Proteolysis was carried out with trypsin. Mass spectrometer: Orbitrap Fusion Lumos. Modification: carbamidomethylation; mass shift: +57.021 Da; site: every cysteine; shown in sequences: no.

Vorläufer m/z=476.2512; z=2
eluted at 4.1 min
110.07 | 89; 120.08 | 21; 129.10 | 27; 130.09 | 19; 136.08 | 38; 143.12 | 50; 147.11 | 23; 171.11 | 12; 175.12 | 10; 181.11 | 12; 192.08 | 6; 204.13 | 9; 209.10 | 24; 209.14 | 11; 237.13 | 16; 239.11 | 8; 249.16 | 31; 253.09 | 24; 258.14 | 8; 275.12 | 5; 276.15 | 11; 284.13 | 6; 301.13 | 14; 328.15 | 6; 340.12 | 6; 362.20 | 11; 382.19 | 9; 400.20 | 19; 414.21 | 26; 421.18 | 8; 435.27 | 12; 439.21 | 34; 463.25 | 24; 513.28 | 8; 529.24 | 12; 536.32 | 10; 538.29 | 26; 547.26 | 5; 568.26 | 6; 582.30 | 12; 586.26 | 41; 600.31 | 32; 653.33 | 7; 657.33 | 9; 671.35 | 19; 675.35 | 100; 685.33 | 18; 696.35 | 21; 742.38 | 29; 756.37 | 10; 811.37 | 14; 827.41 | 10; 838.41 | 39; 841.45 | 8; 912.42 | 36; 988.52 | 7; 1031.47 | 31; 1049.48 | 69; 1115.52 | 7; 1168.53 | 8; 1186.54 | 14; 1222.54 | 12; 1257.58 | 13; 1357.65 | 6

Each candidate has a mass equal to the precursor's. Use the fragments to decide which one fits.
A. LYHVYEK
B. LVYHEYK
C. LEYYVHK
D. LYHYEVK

A

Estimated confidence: confident, 99%
Ion assignments:
- 147.11: y1+
- 276.15: y2+
- 439.21: y3+
- 538.29: y4+
- 675.35: y5+
- 838.41: y6+
- 414.21: b3+
- 513.28: b4+
- 129.10: y1-H2O+
- 130.09: y1-NH3+
- 258.14: y2-H2O+
- 657.33: y5-H2O+
- 249.16: a2+
- 400.20: YHV internal
- 529.24: HVYE internal
- 110.07: imm H
- 136.08: imm Y